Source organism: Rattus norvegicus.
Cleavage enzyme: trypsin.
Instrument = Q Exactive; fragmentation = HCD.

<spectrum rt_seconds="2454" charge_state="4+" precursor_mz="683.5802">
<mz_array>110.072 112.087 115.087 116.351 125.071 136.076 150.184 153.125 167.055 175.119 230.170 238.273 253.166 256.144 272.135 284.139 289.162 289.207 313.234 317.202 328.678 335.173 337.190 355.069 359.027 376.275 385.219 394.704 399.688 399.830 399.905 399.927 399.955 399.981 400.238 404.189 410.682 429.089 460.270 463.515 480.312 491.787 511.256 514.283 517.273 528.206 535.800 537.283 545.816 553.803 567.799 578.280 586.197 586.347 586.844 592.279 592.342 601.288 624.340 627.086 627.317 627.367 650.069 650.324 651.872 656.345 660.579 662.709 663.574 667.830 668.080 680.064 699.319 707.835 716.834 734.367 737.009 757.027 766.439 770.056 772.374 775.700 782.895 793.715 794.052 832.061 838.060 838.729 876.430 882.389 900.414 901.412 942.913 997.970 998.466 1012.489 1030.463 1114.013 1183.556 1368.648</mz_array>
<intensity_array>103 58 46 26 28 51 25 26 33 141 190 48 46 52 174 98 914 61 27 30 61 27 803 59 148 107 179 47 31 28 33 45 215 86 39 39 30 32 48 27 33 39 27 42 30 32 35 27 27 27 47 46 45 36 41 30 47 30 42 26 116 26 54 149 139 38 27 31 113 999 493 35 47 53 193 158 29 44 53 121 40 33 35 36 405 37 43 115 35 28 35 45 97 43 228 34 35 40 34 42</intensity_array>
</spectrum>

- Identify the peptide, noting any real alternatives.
  #1 (tmt)-SM(ox)NLRPEEDDVPWEDLRDNR	99%

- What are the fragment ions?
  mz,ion
112.087,immonium R-17
175.119,y(1)
230.170,tag ion
272.135,y(2)-17
289.162,y(2)
289.207,a(1)
317.202,b(1)
328.678,y(5)-17^2
337.190,y(5)^2
385.219,internal-DLR
394.704,y(6)^2
400.238,b(2)-64
404.189,y(3)
514.283,b(3)-64
528.206,internal-PWED
537.283,b(7)^2
578.280,b(3)
586.197,internal-PEEDD
592.279,y(9)-17^2
627.367,b(4)-64
650.324,y(10)^2
656.345,y(5)-17
699.319,y(11)-17^2
707.835,y(11)^2
716.834,b(10)^2
900.414,y(7)-17
942.913,y(15)^2
1183.556,y(9)-17